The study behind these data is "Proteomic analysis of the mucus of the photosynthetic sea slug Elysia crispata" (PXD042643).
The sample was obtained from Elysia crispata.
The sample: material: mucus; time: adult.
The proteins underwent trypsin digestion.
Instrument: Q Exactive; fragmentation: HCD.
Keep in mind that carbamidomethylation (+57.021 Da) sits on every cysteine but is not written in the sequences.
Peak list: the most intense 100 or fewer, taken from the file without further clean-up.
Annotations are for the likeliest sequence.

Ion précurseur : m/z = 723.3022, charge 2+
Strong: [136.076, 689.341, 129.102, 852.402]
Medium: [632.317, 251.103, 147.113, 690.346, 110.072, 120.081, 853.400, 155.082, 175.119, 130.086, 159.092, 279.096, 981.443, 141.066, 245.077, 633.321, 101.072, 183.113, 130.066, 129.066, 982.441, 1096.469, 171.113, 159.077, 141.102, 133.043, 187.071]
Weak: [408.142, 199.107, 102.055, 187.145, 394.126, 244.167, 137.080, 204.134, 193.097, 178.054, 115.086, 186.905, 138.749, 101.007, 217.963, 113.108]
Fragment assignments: y_1+ +R = 175.12 | y_5+ = 632.32 | y_6+ +G = 689.34 | y_7+ +Y = 852.40 | y_8+ +E = 981.44 | y_9+ +D = 1096.47 | b_2+ +AD = 187.07 | a_2+ = 159.08 | internal GP = 155.08 | internal DE = 245.08 | internal DY-CO = 251.10 | internal DY = 279.10 | internal DYD = 394.13 | internal YDE = 408.14 | immonium E = 102.06 | immonium C(cam) = 133.04 | immonium Y = 136.08 | immonium Y isotope = 137.08 | y_5+ isotope = 633.32 | y_6+ isotope = 690.35 | y_7+ isotope = 853.40 | y_8+ isotope = 982.44
Best candidate: ADYDEYGPSICR [very strong]
PTMs: only the fixed ones | Formula: C61H88N16O23S | Precursor error: -2.1 ppm | Backbone bonds with an ion: 7 of 11 | From protein: Actin-related protein 3 (RRG08_008804, A0AAE0Z9E2) | Protein positions: 398-409 | Species: Elysia crispata | Measured neutral mass: 1444.590 Da | Residues the ladder does not order: A1-D2, P8-C11